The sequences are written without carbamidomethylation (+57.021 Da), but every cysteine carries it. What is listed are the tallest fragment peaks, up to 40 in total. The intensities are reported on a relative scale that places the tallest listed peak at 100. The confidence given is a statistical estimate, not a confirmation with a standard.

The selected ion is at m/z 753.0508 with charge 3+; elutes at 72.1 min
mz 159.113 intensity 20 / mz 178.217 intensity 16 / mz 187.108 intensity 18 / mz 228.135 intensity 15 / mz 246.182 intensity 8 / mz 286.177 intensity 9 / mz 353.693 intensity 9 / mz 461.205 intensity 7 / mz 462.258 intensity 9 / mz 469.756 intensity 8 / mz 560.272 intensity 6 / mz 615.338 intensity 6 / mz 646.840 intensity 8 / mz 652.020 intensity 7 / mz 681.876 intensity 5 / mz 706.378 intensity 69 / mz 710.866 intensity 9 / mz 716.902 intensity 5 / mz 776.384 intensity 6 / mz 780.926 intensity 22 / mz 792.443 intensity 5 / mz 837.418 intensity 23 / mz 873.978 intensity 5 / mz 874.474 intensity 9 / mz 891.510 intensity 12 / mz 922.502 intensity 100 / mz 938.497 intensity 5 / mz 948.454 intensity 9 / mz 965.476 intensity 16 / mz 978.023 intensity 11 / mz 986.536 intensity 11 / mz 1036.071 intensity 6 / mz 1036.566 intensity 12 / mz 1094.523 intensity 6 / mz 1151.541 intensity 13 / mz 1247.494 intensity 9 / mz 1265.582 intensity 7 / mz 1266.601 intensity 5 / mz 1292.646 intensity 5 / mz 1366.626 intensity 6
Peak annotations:
* 246.182 = y2
* 462.258 = y4
* 706.378 = y6
* 353.693 = y6^2
* 837.418 = y7
* 965.476 = y8
* 1094.523 = y9
* 1151.541 = y10
* 1265.582 = y11
* 1366.626 = y12
* 792.443 = b7
* 891.510 = b8
* 646.840 = b12^2
* 710.866 = b13^2
* 776.384 = b14^2
* 948.454 = y8-NH3
* 461.205 = internal PFSE
* 560.272 = internal PFSEV
Best match: MSGKKLFVTNGEQMPFSEVK (99%)
Molecular formula: C100H161N25O30S2
Calculated mass: 2256.1283 Da
Matched intensity: 42%
Bond coverage: 10 of 19
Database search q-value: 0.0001
Neutral mass: 2256.131 Da
Stretches of unproven order: M1-F7, P15-F16, S17-E18, V19-K20

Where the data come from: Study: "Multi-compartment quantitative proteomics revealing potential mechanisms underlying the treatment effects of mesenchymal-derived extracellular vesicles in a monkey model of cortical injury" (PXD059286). The sample was obtained from Macaca mulatta. Sample conditions: material: depleted plasma; health: cortical injury of primary motor cortex; time: 14 days after injury (before second infusion). The sample was digested using trypsin. Spectra were acquired by HCD fragmentation; the instrument was Orbitrap Fusion Lumos.